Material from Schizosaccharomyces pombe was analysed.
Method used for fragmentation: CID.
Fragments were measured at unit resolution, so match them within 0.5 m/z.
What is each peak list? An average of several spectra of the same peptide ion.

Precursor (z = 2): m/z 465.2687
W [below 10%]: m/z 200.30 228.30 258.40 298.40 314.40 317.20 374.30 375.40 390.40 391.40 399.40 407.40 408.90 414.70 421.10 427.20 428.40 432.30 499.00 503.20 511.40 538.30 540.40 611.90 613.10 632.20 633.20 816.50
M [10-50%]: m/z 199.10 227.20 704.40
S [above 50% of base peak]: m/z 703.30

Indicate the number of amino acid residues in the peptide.
8 residues long.

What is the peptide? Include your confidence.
{"LLAELNEK": "99%"}

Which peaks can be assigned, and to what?
a2+: 199.10
b2+: 227.20
b3+: 298.40
y3+: 390.40
y7++: 408.90
b4+: 427.20
y4+: 503.20
y5+: 632.20
y5+ iso1: 633.20
y6+: 703.30
y6+ iso1: 704.40
y7+: 816.50

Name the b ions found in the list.
b2, b3 and b4.

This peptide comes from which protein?
Nucleoporin nup61 (nup61, Q9USL4), residues 535 to 542.